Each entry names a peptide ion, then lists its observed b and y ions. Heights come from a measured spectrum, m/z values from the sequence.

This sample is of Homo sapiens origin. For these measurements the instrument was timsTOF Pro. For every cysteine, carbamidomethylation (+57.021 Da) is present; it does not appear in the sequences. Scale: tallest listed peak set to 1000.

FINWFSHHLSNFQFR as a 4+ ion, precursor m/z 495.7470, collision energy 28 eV
261.160,345 [b2+]
322.187,557 [y2+]
375.203,407 [b3+]
450.246,567 [y3+]
466.724,201 [b7++]
524.770,428 [y8++]
535.254,186 [b8++]
561.282,443 [b4+]
597.314,1000 [y4+]
635.312,376 [b10++]
636.815,531 [y10++]
692.333,186 [b11++]
710.349,191 [y11++]
711.357,57 [y5+]
795.382,108 [b6+]
798.389,283 [y6+]
803.389,191 [y12++]
860.411,253 [y13++]
911.473,211 [y7+]
1048.532,232 [y8+]
1069.500,232 [b8+]

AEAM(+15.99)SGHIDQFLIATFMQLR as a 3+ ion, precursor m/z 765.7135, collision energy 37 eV
272.124,190 [b3+]
288.203,281 [y2+]
407.182,281 [b8++]
416.262,182 [y3+]
419.159,285 [b4+]
528.724,426 [b10++]
547.302,350 [y4+]
602.259,1000 [b11++]
658.801,426 [b12++]
684.379,122 [y11++]
694.370,658 [y5+]
700.272,156 [b7+]
715.343,449 [b13++]
795.418,867 [y6+]
813.356,304 [b8+]
866.455,669 [y7+]
928.383,137 [b9+]
940.440,91 [b17++]
979.539,354 [y8+]
1012.508,91 [y17++]
1048.027,297 [y18++]
1056.442,46 [b10+]
1092.623,251 [y9+]
1112.548,95 [y19++]
1203.510,99 [b11+]
1316.594,243 [b12+]
1429.678,145 [b13+]

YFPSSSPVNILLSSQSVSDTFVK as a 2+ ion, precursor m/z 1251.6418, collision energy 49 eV
393.250,754 [y3+]
669.288,338 [b6+]
696.356,400 [y6+]
795.425,631 [y7+]
882.457,677 [y8+]
1092.536,1000 [b10+]
1097.547,400 [y10+]
1184.579,154 [y11+]
1297.663,662 [y12+]
1410.747,169 [y13+]

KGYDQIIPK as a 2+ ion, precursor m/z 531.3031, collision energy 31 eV
244.166,597 [y2+]
349.187,247 [b3+]
464.214,325 [b4+]
592.273,474 [b5+]
705.357,377 [b6+]
818.441,1000 [b7+]
933.504,266 [y8+]

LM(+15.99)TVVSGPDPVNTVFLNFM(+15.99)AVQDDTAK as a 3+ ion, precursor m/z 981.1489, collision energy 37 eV
261.127,270 [b2+]
275.129,441 [y5++]
319.198,702 [y3+]
362.174,342 [b3+]
434.225,1000 [y4+]
461.243,198 [b4+]
549.251,216 [y5+]
560.311,522 [b5+]
571.263,729 [y10++]
628.285,567 [y11++]
647.343,216 [b6+]
677.310,991 [y6+]
684.827,729 [y12++]
704.365,477 [b7+]
758.361,441 [y13++]
776.378,459 [y7+]
847.416,423 [y8+]
916.444,207 [b9+]
994.451,495 [y9+]
1013.497,792 [b10+]
1013.501,369 [y18++]
1112.566,505 [b11+]
1119.541,108 [y20++]
1141.519,225 [y10+]
1148.052,414 [y21++]
1191.568,594 [y22++]
1226.609,541 [b12+]
1241.102,585 [y23++]
1255.562,342 [y11+]
1290.636,288 [y24++]
1327.656,720 [b13+]
1341.160,198 [y25++]
1368.646,694 [y12+]
1426.725,225 [b14+]
1515.715,135 [y13+]